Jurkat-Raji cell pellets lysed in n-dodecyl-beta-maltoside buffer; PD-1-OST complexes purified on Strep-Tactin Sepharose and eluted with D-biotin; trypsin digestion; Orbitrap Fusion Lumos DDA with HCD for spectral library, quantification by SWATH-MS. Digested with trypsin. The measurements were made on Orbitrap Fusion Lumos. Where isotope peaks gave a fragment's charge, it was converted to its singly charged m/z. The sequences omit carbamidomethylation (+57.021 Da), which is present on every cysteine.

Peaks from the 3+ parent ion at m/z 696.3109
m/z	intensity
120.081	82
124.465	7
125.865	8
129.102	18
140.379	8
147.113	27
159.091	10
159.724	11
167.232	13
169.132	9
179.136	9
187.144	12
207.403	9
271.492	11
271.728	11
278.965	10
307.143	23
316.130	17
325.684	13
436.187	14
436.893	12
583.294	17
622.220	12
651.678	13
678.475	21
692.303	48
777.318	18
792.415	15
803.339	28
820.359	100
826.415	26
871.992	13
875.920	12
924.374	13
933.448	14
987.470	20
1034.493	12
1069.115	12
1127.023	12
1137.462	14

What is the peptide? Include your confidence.
QGFWEEFETLQQQECK (prob. 99%)

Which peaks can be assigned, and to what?
120.08  immonium F
129.10  y(1)-18
147.11  y(1)
159.09  immonium W
307.14  y(2)
316.13  b(3)-17
436.19  y(3)
692.30  y(5)
777.32  b(6)
803.34  y(6)-17
820.36  y(6)
933.45  y(7)
1034.49  y(8)
1137.46  b(9)-17

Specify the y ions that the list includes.
y1, y2, y3, y5, y6, y7 and y8.

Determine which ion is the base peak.
m/z 820.359 corresponds to y(6), i.e. the last 6 residues (QQQECK), charge 1+.

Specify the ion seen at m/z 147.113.
Identity of m/z 147.113: y(1) - the last residue (K), charge 1+.